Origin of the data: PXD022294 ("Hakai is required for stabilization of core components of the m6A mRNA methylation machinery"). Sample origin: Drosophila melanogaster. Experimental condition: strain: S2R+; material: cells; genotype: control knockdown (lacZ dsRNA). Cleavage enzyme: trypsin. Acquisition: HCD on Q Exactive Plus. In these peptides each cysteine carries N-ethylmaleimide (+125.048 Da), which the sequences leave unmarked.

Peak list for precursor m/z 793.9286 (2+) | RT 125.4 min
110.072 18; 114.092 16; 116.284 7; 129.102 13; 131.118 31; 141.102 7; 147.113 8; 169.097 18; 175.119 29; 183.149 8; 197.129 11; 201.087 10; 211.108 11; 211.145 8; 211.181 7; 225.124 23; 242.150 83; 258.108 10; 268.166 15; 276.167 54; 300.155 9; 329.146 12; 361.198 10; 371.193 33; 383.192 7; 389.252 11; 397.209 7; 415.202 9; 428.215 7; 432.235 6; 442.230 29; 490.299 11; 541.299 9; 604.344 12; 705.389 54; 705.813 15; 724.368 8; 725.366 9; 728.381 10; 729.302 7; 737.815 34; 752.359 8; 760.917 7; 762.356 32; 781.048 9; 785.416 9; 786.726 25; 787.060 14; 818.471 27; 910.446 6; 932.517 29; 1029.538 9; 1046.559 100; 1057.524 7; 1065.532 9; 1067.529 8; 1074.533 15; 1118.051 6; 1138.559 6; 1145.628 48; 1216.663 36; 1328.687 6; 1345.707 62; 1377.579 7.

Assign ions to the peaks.
175.12: y1, 201.09: internal-EA, 225.12: b2-17, 242.15: b2, 258.11: internal-QE, 276.17: y2, 300.16: internal-EAV, 329.15: internal-QEA, 371.19: b3, 389.25: y3, 428.22: internal-QEAV, 442.23: b4, 490.30: y4, 541.30: b5, 604.34: y5, 705.39: y6, 728.38: y13-18^2, 752.36: b7-17, 785.42: p-17^2, 818.47: y7, 932.52: y8, 1029.54: y9-17, 1046.56: y9, 1145.63: y10, 1216.66: y11, 1328.69: y12-17, 1345.71: y12

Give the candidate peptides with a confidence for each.
* LQEAVNNITNTLTR - 0.99

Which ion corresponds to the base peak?
m/z 1046.559 represents y9, namely the last 9 residues (NNITNTLTR), charge 1+.

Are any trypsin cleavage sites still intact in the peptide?
Zero.